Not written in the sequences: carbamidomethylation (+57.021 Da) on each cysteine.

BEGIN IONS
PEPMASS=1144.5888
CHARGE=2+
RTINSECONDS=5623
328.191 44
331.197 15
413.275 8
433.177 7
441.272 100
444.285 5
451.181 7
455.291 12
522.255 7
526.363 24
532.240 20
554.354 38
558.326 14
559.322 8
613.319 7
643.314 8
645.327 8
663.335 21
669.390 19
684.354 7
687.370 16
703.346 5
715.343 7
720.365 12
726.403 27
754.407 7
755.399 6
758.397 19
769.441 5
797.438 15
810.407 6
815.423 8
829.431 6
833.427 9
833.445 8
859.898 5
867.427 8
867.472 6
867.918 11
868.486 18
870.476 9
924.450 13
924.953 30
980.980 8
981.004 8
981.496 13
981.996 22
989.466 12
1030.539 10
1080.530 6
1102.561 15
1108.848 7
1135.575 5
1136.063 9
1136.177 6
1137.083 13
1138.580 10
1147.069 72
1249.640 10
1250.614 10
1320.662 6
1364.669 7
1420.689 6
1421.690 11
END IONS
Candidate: LDVLIN(deam)GAAGNFLCAAENLSPK
Match probability: 0.98
Alternatives: nothing close
Calculated monoisotopic mass: 2287.1518 Da
Error: +4.9 ppm
Bond coverage: 17 of 21
Precursor neutral mass: 2287.163 Da
Annotated peaks: 328.191 [b3], 331.197 [y3], 413.275 [a4], 441.272 [b4], 444.285 [y4], 526.363 [a5], 554.354 [b5], 558.326 [y5], 669.390 [b6], 687.370 [y6], 726.403 [b7], 758.397 [y7], 797.438 [b8], 810.407 [y16^2], 829.431 [y8], 867.918 [y17^2], 868.486 [b9], 924.450 [y18^2], 981.004 [y19^2], 989.466 [y9], 1030.539 [y20^2], 1102.561 [y10], 1135.575 [parent-H2O^2], 1136.063 [parent-NH3^2], 1249.640 [y11], 1420.689 [y13]

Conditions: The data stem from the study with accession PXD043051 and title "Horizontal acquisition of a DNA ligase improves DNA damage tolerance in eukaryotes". Taxon: Adineta vaga. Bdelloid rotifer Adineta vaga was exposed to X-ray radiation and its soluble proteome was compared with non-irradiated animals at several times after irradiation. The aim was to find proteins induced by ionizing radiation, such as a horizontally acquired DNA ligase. Sample conditions: material: whole animal soluble protein extract. Proteins were subjected to digestion with trypsin. Instrument: timsTOF Pro.